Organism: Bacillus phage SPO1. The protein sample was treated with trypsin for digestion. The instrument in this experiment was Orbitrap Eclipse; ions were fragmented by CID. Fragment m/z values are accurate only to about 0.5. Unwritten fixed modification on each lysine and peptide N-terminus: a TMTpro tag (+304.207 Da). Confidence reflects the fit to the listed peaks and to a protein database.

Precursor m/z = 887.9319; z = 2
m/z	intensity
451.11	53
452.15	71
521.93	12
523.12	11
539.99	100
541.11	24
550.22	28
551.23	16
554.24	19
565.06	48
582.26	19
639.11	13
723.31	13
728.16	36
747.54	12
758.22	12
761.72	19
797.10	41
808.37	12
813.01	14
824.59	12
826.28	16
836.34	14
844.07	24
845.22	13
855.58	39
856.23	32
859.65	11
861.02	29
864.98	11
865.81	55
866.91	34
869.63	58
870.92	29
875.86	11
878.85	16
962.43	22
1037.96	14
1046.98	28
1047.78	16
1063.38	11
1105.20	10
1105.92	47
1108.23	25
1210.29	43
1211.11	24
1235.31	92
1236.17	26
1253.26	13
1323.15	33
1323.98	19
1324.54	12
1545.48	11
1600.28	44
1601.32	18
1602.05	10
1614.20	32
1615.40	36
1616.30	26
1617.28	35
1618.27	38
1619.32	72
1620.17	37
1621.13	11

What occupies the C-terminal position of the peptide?
That is arginine (R).

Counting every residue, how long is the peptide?
The peptide has 12 residues.

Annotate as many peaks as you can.
539.99 [y4], 813.01 [y7 +TGD], 1046.98 [y9 +YA], 1210.29 [y10 +Y], 1323.15 [y11 +I], 452.15 [b1 +F], 565.06 [b2 +I], 728.16 [b3 +Y], 962.43 [b5 +YA], 1063.38 [b6 +T], 1235.31 [b8 +GD], 1600.28 [b11 +SYD], 521.93 [y4-H2O], 878.85 [parent-H2O++], 541.11 [y4 isotope], 1047.78 [y9 isotope], 1211.11 [y10 isotope], 1236.17 [b8 isotope], 1323.98 [y11 isotope], 1601.32 [b11 isotope]

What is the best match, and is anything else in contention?
FIYYATGDSYDR
Assignment confidence: 0.99
Other contenders: none in contention

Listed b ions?
b1, b2, b3, b5, b6, b8 and b11.